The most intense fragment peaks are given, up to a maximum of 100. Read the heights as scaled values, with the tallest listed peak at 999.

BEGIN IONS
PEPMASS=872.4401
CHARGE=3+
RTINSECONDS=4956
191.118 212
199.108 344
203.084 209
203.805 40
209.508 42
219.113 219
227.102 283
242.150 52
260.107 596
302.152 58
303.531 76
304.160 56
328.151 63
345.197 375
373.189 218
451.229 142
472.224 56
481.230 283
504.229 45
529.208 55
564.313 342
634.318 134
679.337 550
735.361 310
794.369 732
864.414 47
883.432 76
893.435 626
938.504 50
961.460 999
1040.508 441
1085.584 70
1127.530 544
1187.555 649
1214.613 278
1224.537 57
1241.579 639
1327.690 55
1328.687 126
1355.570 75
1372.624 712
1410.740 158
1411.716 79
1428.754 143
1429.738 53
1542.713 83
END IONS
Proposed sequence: AFLGALLDHFEITPEPETSVTGDR
Certainty: 90%
Other contenders: none close
Mods: none | Monoisotopic mass: 2614.2915 Da | Mass error: +2.7 ppm | Bonds covered: 10 of 23 | Taxon: Homo sapiens | Measured neutral mass: 2614.298 Da | Residues whose order the peaks leave open: A1-F2, L3-H9, P14-E15, S19-R24
Peaks accounted for: 634.318 y6, 735.361 y7, 864.414 y8, 961.460 y9, 481.230 y9++, 1187.555 y11, 219.113 b2, 938.504 b9, 1085.584 b10, 1214.613 b11, 1327.690 b12, 1428.754 b13, 472.224 y9-H2O++, 1410.740 b13-H2O, 191.118 a2, 242.150 internal-LGA, 328.151 internal-TPE, 529.208 internal-DHFE

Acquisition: This one is from Homo sapiens. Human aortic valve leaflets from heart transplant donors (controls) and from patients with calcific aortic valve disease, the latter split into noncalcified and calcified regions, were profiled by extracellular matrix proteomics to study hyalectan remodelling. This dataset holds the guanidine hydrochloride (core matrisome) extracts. Recorded for this sample: material: aortic valve leaflet; extract: 4 M guanidine hydrochloride extract (core matrisome), deglycosylated. Protease used: trypsin. The mass spectrometer used was Q Exactive HF, with HCD as the fragmentation method.